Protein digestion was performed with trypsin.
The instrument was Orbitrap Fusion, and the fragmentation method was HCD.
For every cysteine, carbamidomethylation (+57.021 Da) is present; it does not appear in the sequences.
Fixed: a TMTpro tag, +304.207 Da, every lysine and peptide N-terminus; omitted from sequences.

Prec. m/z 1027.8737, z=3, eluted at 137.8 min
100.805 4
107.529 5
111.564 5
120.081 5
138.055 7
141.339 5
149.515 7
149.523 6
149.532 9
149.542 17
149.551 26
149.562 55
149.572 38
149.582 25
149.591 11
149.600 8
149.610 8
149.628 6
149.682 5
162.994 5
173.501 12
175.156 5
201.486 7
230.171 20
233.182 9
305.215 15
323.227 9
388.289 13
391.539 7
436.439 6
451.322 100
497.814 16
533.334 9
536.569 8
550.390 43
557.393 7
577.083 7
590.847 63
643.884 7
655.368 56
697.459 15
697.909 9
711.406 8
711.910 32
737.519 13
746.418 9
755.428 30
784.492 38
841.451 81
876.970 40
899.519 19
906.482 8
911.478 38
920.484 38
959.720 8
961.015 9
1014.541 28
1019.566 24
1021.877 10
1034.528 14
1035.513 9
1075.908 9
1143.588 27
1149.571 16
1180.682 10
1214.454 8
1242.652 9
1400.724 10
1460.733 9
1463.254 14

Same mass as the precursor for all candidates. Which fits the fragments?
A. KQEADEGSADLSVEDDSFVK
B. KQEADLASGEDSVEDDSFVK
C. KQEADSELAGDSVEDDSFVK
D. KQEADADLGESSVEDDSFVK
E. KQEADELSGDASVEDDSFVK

Option E.

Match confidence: near certain, 99%
Peaks accounted for:
ion	m/z
F immonium	120.081
cleaved tag	305.215
y1	451.322
b3++	497.814
b4++	533.334
y2	550.390
b5++	590.847
b6++	655.368
y3	697.459
b7++	711.910
b1	737.519
b8-H2O++	746.418
b8++	755.428
y4	784.492
b10++	841.451
b11++	876.970
y5	899.519
b12-H2O++	911.478
b12++	920.484
b13-H2O++	961.015
y6	1014.541
prec-H2O+++	1021.877
y7	1143.588
b16++	1149.571
b5	1180.682
y8	1242.652
y10	1400.724